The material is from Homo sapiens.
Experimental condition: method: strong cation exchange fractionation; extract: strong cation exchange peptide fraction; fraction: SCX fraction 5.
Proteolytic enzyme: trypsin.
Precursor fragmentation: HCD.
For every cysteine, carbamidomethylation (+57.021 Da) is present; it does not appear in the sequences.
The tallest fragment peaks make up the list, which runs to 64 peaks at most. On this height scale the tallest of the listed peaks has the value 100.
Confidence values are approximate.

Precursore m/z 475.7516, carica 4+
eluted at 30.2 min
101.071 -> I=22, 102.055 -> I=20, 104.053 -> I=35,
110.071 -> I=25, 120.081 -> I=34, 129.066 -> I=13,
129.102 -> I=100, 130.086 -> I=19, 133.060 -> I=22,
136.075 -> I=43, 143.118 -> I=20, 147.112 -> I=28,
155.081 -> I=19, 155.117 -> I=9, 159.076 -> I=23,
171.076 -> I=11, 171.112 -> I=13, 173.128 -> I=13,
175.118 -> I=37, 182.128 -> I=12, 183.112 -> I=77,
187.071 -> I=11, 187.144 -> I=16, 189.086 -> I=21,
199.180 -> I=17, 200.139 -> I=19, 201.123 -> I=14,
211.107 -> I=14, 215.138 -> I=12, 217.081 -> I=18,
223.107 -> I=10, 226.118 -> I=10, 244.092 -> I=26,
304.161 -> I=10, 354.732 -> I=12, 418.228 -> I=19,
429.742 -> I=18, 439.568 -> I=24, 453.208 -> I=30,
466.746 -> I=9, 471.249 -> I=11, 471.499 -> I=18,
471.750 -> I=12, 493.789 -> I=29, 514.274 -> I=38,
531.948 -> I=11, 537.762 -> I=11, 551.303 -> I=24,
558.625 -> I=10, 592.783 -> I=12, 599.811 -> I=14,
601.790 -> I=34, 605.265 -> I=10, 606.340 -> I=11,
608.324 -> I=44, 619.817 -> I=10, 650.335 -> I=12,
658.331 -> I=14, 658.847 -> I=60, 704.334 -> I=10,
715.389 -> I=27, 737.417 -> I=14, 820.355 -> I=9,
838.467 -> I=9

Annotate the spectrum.
a1 at 101.071 | immonium E at 102.055 | y1 at 175.118 | a2 at 200.139 | b2-NH3 at 211.107 | y2 at 304.161 | y7²⁺ at 429.742 | y11³⁺ at 439.568 | b4-H2O at 453.208 | p-H2O⁴⁺ at 471.249 | p-NH3⁴⁺ at 471.499 | p-NH3⁴⁺ M+1 at 471.750 | y8²⁺ at 493.789 | y9²⁺ at 551.303 | y10-NH3²⁺ at 599.811 | y10²⁺ at 608.324 | y11-NH3²⁺ at 650.335 | y11²⁺ at 658.847 | y12²⁺ at 715.389

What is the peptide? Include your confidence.
QVDQLTNDKARVEVER (0.99)

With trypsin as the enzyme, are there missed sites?
The peptide has 2, after K9 and R11.

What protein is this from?
Vimentin (VIM, P08670), residues 160 to 175.

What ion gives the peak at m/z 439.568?
Ion: y11³⁺. m/z: 439.568. Corresponds to the last 11 residues (TNDKARVEVER), charge 3+.